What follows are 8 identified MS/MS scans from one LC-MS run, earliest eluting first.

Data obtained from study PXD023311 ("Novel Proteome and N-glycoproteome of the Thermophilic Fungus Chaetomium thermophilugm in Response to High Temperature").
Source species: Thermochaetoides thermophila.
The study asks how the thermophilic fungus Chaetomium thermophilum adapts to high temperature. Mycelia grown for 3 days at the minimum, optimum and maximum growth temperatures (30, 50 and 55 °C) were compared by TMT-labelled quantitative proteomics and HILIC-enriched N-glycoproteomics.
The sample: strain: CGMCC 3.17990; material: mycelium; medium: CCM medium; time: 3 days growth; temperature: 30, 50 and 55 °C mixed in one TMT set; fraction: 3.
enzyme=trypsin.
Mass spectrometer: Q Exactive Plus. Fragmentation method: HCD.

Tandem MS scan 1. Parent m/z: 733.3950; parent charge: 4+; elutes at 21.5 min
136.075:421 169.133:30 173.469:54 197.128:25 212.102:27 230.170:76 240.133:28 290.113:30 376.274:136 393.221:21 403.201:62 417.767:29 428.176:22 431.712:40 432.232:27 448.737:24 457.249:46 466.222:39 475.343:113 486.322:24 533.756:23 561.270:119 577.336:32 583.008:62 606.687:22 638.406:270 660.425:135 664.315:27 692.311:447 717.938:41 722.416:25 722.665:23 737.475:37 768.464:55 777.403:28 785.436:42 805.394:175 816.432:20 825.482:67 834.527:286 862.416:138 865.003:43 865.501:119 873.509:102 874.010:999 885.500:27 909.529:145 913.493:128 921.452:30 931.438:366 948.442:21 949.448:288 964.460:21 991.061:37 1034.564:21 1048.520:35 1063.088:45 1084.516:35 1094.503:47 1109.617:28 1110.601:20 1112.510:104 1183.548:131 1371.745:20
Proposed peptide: [TMT6plex]-SDEMIGSYAPNTDK[TMT6plex]QPVYVK[TMT6plex] as its M+1 isotope
How sure: 0.99
Could also be: none
Calculated mass: 2928.5511 Da
Bond coverage: 17 of 19
Species: Chaetomium thermophilum
Measured neutral mass: 2929.551 Da (M+1 peak)
Fragment matches: 136.075 Imm-Y; 169.133 internal PV-CO; 197.128 internal PV; 212.102 internal PN; 230.170 intact tag; 376.274 y1; 417.767 y5++; 428.176 internal PNTD; 432.232 b2; 475.343 y2; 486.322 internal K[TMT6plex]Q; 561.270 b3; 583.008 y11+++; 606.687 y12+++; 638.406 y3; 660.425 y7++; 664.315 a4; 692.311 b4; 717.938 y8++; 737.475 y4; 768.464 y9++; 777.403 a5; 785.436 internal PNTDK[TMT6plex]; 805.394 b5; 825.482 y10++; 834.527 y5; 862.416 b6; 865.003 y11-H2O++; 865.501 y11-NH3++; 874.010 y11++; 909.529 y12++; 913.493 internal PNTDK[TMT6plex]Q; 921.452 a7; 931.438 b7-H2O; 949.448 b7; 991.061 y13++; 1048.520 b15++; 1063.088 y15++; 1084.516 a8; 1094.503 b8-H2O; 1112.510 b8; 1183.548 b9

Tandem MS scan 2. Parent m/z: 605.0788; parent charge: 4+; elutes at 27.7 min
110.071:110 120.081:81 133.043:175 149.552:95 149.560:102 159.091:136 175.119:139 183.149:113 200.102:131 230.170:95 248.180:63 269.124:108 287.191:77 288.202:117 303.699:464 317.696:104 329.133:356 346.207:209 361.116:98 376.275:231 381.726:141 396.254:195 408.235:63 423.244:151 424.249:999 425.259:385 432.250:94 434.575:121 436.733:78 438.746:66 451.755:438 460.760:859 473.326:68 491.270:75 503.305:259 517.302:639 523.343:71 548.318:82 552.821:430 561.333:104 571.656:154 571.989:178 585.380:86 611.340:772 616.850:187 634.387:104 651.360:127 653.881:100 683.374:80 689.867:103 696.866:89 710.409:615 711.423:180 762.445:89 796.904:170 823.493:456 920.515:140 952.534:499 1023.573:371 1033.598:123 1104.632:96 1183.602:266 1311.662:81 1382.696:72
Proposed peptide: [TMT6plex]-GHPLGATGIAQC[Carbamidomethyl]AELVWHLR as its M+2 isotope
How sure: 0.99
Could also be: none
Calculated mass: 2414.2844 Da
Bond coverage: 18 of 19
Species: Chaetomium thermophilum
Measured neutral mass: 2416.286 Da (M+2 peak)
Fragment matches: 110.071 Imm-H; 133.043 Imm-C(cam); 159.091 Imm-W; 175.119 y1; 200.102 internal AQ; 230.170 intact tag; 287.191 b1; 288.202 y2; 317.696 b4++; 346.207 b5++; 361.116 internal C[Carbamidomethyl]AE; 381.726 b6++; 396.254 a2; 408.235 y3-NH3; 423.244 b7-H2O++; 424.249 b2; 425.259 y3; 432.250 b7++; 451.755 b8-H2O++; 460.760 b8++; 517.302 b9++; 552.821 b10++; 611.340 y4; 616.850 b11++; 634.387 b4; 696.866 b12++; 710.409 y5; 762.445 b6; 796.904 b14++; 823.493 y6; 920.515 b8; 952.534 y7; 1023.573 y8; 1033.598 b9; 1104.632 b10; 1183.602 y9; 1311.662 y10; 1382.696 y11

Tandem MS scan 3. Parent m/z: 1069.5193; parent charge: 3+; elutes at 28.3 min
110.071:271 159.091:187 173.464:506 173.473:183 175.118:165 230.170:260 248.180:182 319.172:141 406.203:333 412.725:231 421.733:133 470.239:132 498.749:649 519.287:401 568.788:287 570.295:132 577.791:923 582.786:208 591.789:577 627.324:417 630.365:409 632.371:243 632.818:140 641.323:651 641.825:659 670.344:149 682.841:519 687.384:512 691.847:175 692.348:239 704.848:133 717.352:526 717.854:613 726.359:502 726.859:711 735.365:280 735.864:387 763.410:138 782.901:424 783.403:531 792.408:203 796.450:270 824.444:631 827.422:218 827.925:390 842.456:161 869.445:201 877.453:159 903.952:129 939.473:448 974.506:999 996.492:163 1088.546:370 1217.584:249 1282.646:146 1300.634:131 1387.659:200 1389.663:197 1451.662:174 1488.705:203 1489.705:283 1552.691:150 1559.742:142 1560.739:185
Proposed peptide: [TMT6plex]-GTLEGHN[Deamidated]GWVTSLATSM[Oxidation]ENPNMLLSGSR as its M+1 isotope
How sure: 0.90
Could also be: none
Calculated mass: 3204.5383 Da
Bond coverage: 21 of 27
Species: Chaetomium thermophilum
Measured neutral mass: 3205.536 Da (M+1 peak)
Fragment matches: 110.071 Imm-H; 159.091 Imm-W; 175.118 y1; 230.170 intact tag; 319.172 y3; 406.203 y4; 412.725 b6++; 470.239 b7++; 498.749 b8++; 519.287 y5; 582.786 b9-H2O++; 591.789 b9++; 630.365 b4; 632.371 y6; 641.323 b10++; 641.825 b10++ M+1; 682.841 b11-H2O++; 687.384 b5; 691.847 b11++; 692.348 b11++ M+1; 726.359 b12-H2O++; 726.859 b12-H2O++ M+1; 735.365 b12++; 735.864 b12++ M+1; 763.410 y7; 782.901 b13-H2O++; 783.403 b13-H2O++ M+1; 796.450 a6; 824.444 b6; 827.422 b14++; 827.925 b14++ M+1; 877.453 y8; 939.473 b7; 974.506 y9; 996.492 b8; 1088.546 y10; 1217.584 y11; 1300.634 y12-CH4SO; 1387.659 y13-CH4SO; 1451.662 y13; 1488.705 y14-CH4SO; 1489.705 y14-CH4SO M+1; 1552.691 y14; 1559.742 y15-CH4SO; 1560.739 y15-CH4SO M+1

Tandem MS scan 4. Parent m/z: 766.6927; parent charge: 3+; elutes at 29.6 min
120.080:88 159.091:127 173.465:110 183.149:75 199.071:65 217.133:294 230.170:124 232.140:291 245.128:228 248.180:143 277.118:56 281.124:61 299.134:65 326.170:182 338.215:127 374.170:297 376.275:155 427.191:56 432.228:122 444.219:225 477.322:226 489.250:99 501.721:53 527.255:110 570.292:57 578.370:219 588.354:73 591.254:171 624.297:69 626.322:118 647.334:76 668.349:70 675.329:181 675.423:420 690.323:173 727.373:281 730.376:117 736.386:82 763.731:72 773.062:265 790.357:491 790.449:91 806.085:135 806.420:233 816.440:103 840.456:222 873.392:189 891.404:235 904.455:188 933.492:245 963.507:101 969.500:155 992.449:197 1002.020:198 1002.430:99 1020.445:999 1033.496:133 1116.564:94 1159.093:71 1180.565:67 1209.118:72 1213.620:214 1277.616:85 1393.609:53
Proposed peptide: [TMT6plex]-SDGWDTEPFELTVM[Oxidation]PDGR as its M+1 isotope
How sure: 0.99
Could also be: none
Calculated mass: 2296.0521 Da
Bond coverage: 13 of 17
Species: Chaetomium thermophilum
Measured neutral mass: 2297.056 Da (M+1 peak)
Fragment matches: 120.080 Imm-F; 159.091 Imm-W; 230.170 intact tag; 232.140 y2; 374.170 internal EPF; 427.191 y4-NH3; 432.228 b2; 444.219 y4; 489.250 b3; 527.255 y5-CH4SO; 591.254 y5; 626.322 y6-CH4SO; 647.334 a4; 675.329 b4; 690.323 y6; 727.373 y7-CH4SO; 790.357 b5; 840.456 y8-CH4SO; 873.392 b6-H2O; 891.404 b6; 904.455 y8; 969.500 y9-CH4SO; 992.449 a7; 1002.430 b7-H2O; 1020.445 b7; 1033.496 y9; 1116.564 y10-CH4SO; 1180.565 y10; 1213.620 y11-CH4SO; 1277.616 y11; 1393.609 b10

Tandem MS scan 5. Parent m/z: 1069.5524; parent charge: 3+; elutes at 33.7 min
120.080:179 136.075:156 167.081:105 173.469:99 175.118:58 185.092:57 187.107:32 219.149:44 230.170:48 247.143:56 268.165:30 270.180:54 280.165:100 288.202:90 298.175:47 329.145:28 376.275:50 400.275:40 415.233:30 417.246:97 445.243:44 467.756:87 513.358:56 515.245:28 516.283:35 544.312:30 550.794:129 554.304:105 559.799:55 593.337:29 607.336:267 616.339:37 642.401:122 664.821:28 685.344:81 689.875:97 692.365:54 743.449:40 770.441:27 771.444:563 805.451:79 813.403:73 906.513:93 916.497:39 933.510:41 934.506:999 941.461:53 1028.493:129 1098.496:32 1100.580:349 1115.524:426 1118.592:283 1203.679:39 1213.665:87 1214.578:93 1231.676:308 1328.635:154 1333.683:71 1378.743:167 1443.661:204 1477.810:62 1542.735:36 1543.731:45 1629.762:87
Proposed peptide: [TMT6plex]-GLLEEYPSIFVVSVDNVSSQQMHEIR as its M+1 isotope
How sure: 0.99
Could also be: none
Calculated mass: 3204.6328 Da
Bond coverage: 22 of 25
Species: Chaetomium thermophilum
Measured neutral mass: 3205.635 Da (M+1 peak)
Fragment matches: 120.080 Imm-F; 136.075 Imm-Y; 167.081 internal PS-H2O; 175.118 y1; 185.092 internal PS; 187.107 internal VS; 219.149 internal FV-CO; 230.170 intact tag; 247.143 internal FV; 280.165 internal PSI-H2O; 288.202 y2; 298.175 internal PSI; 329.145 internal VDN; 400.275 b2; 417.246 y3; 445.243 internal PSIF; 513.358 b3; 544.312 internal PSIFV; 554.304 y4; 642.401 b4; 664.821 y11++; 685.344 y5; 743.449 a5; 771.444 b5; 813.403 y6; 906.513 a6; 916.497 b6-H2O; 934.506 b6; 941.461 y7; 1028.493 y8; 1098.496 y9-NH3; 1100.580 b8-H2O; 1115.524 y9; 1118.592 b8; 1203.679 a9; 1213.665 b9-H2O; 1231.676 b9; 1328.635 y11; 1378.743 b10; 1443.661 y12; 1477.810 b11; 1542.735 y13; 1543.731 y13 M+1; 1629.762 y14

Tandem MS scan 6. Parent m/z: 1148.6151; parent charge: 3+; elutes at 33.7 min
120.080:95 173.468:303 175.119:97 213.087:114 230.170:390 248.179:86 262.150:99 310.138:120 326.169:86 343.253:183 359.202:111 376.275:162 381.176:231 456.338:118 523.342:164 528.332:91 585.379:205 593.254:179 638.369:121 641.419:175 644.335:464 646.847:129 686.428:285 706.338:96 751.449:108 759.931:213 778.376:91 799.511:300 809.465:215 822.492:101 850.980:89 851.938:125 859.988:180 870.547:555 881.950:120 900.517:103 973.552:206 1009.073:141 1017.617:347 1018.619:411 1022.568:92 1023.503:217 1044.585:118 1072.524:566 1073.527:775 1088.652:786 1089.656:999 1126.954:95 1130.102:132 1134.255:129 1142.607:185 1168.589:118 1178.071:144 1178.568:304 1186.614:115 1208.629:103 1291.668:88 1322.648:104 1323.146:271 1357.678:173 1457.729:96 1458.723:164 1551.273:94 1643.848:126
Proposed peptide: [TMT6plex]-AAFDEGK[TMT6plex]DLLVTVQAAM[Oxidation]GEEAAIDFK[TMT6plex] as its M+1 isotope
How sure: 0.99
Could also be: none
Calculated mass: 3441.8310 Da
Bond coverage: 14 of 25
Species: Chaetomium thermophilum
Measured neutral mass: 3442.823 Da (M+1 peak)
Fragment matches: 120.080 Imm-F; 230.170 intact tag; 376.275 y1; 523.342 y2; 638.369 y3; 646.847 b8++; 751.449 y4; 759.931 b10++; 809.465 b11++; 822.492 y5; 850.980 b12-H2O++; 859.988 b12++; 900.517 b13-H2O++; 973.552 b14++; 1009.073 b15++; 1022.568 y7; 1044.585 b16++; 1126.954 p-CH4SO+++; 1142.607 p-NH3+++; 1208.629 y9; 1291.668 y10-CH4SO

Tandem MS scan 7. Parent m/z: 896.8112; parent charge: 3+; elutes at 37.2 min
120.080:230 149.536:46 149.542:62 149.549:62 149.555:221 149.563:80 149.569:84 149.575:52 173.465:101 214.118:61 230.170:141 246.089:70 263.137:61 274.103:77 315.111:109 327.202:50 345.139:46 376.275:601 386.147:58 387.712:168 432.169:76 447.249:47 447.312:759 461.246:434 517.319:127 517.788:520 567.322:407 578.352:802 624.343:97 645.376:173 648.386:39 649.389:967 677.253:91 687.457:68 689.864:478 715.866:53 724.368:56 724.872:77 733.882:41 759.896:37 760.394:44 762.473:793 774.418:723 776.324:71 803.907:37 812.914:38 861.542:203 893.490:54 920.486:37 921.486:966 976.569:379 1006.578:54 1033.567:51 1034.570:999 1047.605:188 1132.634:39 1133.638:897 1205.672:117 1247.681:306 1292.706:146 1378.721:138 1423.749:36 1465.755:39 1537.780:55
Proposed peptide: [TMT6plex]-STVQEFLVNM[Oxidation]SASADVLAMAK[TMT6plex] as its M+2 isotope
How sure: 0.99
Could also be: none
Calculated mass: 2685.4123 Da
Bond coverage: 17 of 20
Species: Chaetomium thermophilum
Measured neutral mass: 2687.412 Da (M+2 peak)
Fragment matches: 120.080 Imm-F; 214.118 internal VN; 230.170 intact tag; 274.103 internal SAD; 327.202 internal LVN; 345.139 internal ASAD; 376.275 y1; 447.312 y2; 517.319 b3; 578.352 y3; 645.376 b4; 649.389 y4; 762.473 y5; 774.418 b5; 861.542 y6; 893.490 a6; 921.486 b6; 976.569 y7; 1006.578 a7; 1034.570 b7; 1047.605 y8; 1133.638 b8; 1205.672 y10; 1247.681 b9; 1292.706 y11

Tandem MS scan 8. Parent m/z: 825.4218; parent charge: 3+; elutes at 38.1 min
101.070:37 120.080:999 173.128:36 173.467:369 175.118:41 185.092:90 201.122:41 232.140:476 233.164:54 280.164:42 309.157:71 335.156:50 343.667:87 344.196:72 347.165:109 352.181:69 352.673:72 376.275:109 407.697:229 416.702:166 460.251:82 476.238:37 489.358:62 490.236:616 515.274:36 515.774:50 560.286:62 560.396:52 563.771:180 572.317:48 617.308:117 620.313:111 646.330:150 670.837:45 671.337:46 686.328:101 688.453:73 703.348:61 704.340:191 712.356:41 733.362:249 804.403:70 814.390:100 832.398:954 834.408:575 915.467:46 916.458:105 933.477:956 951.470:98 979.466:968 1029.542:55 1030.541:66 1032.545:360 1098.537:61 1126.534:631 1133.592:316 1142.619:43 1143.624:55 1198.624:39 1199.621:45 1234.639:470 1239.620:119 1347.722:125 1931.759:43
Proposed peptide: [TMT6plex]-DTNGSQFFITTVVTSWLDGR as its M+1 isotope
How sure: 0.99
Could also be: none
Calculated mass: 2472.2488 Da
Bond coverage: 17 of 19
Species: Chaetomium thermophilum
Measured neutral mass: 2473.244 Da (M+1 peak)
Fragment matches: 101.070 Imm-Q; 120.080 Imm-F; 173.128 internal TV-CO; 175.118 y1; 201.122 internal TV; 232.140 y2; 347.165 y3; 460.251 y4; 560.286 b3; 617.308 b4; 646.330 y5; 686.328 b5-H2O; 704.340 b5; 733.362 y6; 804.403 a6; 814.390 b6-H2O; 832.398 b6; 834.408 y7; 915.467 y8-H2O; 916.458 y8-NH3; 933.477 y8; 951.470 a7; 979.466 b7; 1032.545 y9; 1098.537 a8; 1126.534 b8; 1133.592 y10; 1234.639 y11; 1239.620 b9; 1347.722 y12